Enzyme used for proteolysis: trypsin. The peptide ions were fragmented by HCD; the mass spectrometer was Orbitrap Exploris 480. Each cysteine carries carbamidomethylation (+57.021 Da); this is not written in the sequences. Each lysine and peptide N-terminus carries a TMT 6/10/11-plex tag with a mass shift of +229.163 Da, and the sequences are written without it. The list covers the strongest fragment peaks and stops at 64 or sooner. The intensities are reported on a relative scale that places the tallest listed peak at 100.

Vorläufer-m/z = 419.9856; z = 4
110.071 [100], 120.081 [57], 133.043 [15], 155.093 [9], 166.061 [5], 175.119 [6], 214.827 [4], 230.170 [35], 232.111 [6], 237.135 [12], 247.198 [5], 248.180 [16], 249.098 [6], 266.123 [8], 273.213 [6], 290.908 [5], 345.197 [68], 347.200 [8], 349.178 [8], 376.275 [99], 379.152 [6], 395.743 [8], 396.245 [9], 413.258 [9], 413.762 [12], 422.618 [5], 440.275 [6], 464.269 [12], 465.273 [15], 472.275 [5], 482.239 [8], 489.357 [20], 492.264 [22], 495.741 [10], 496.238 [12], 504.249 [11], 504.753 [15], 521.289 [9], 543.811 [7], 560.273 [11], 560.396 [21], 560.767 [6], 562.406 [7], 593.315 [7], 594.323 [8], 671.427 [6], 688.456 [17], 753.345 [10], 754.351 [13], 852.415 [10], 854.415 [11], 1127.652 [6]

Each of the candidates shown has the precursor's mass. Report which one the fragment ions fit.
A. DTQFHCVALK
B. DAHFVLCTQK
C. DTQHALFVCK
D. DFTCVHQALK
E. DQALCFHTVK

Option D: DFTCVHQALK. Matched b and y ion counts: 4 for A, 2 for B, 2 for C, 10 for D and 2 for E.

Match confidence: 99%
Fragment ions:
H immonium: 110.07
F immonium: 120.08
C(cam) immonium: 133.04
tag ion: 230.17
internal VH: 237.14
internal HQ: 266.12
b(1): 345.20
y(1): 376.28
y(5)(2+): 413.26
a(2): 464.27
y(2): 489.36
b(2): 492.26
y(3): 560.40
b(3): 593.32
y(4)-NH3: 671.43
y(4): 688.46
b(4): 753.35
b(5): 852.42